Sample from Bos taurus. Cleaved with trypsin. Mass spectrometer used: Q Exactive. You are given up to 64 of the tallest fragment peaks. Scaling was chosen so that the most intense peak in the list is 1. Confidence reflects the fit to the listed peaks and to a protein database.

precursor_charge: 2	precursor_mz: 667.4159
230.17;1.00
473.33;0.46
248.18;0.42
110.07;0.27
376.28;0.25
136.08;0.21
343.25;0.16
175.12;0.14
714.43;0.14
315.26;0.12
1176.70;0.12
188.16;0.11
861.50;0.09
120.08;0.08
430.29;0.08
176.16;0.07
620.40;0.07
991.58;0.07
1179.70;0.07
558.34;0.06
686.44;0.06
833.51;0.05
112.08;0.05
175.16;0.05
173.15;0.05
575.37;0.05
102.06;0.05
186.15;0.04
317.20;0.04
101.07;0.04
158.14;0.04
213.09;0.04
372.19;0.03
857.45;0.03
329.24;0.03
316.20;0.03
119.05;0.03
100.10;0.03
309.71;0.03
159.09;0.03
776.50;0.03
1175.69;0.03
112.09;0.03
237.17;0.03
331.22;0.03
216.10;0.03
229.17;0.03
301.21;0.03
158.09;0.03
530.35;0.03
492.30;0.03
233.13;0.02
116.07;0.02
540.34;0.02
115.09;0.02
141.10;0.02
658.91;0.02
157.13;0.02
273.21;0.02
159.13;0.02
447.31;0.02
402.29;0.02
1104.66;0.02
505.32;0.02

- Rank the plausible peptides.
  [TMT6plex]-LSQRFPK[TMT6plex], probability 0.90

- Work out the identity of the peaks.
  101.07 = imm. Q; 112.09 = imm. R-NH3; 120.08 = imm. F; 230.17 = intact tag; 315.26 = a1; 343.25 = b1; 376.28 = y1; 402.29 = a2; 430.29 = b2; 473.33 = y2; 530.35 = a3; 540.34 = b3-H2O; 558.34 = b3; 620.40 = y3; 658.91 = precursor-NH3^2; 776.50 = y4

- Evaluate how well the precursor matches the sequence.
  Theoretical m/z = 667.4215, thus error = -8.3 ppm.

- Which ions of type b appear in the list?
  b1, b2 and b3.

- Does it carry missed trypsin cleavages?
  n = 1; after R4.